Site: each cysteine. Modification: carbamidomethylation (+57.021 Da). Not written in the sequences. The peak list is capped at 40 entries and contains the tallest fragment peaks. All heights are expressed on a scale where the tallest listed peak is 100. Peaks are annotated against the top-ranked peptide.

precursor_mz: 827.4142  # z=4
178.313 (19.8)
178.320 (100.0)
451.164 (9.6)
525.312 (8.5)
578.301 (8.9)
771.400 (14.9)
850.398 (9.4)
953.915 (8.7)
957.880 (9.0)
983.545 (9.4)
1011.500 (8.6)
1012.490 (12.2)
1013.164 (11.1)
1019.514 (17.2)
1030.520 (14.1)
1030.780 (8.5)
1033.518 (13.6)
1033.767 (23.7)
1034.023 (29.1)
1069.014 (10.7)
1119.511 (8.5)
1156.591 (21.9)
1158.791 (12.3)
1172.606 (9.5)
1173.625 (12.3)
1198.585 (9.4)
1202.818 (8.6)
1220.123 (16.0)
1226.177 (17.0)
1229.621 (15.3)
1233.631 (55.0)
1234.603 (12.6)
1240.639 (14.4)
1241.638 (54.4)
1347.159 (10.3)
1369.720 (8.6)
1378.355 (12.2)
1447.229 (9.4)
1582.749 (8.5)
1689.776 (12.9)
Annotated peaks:
m/z 525.31: c4
m/z 578.30: b10²⁺
m/z 850.40: z7
m/z 1012.49: b27³⁺
m/z 1198.59: z21²⁺
m/z 1229.62: c22²⁺
m/z 1689.78: c15
Assignment: KLHECGVAFLDSADELFPAILNYMGKDPR
How sure: possible

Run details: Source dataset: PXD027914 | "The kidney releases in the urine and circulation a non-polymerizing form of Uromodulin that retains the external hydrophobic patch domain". Experimental condition: organism: Homo sapiens; method: Orbitrap Fusion Lumos, trypsin digest, EThcD. Protease for the digest: trypsin. Fragmented using EThcD.